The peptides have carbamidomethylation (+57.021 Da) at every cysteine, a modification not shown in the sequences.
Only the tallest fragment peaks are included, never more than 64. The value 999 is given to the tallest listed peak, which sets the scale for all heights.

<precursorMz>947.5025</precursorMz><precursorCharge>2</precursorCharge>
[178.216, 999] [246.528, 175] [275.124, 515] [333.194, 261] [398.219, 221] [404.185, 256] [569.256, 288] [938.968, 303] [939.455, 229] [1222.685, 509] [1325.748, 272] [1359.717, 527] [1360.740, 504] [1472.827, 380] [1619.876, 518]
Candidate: HHFLHSLALLGVPHCR - 90%
Mods: only the fixed ones | Molecular formula: C86H132N28O19S | Theoretical neutral mass: 1892.9944 Da | Error: -2.1 ppm | Intensity explained: 59% | Observed mass: 1892.990 Da
Peak identities:
[178.216, 999][unassigned] [246.528, 175][unassigned] [275.124, 515][b2] [333.194, 261][unassigned] [398.219, 221][internal-HFL] [404.185, 256][b3-H2O] [569.256, 288][y4] [938.968, 303][unassigned] [939.455, 229][unassigned] [1222.685, 509][y11] [1325.748, 272][b12] [1359.717, 527][y12] [1360.740, 504][unassigned] [1472.827, 380][y13] [1619.876, 518][y14]

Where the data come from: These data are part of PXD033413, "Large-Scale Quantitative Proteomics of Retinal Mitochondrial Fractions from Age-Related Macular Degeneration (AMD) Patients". Species: Homo sapiens. The sample: material: retinal pigment epithelium, organelle-enriched fraction; clinical group: early AMD (Minnesota Grading System stage 2). The protease here was trypsin. Spectrometer: Orbitrap Fusion Lumos.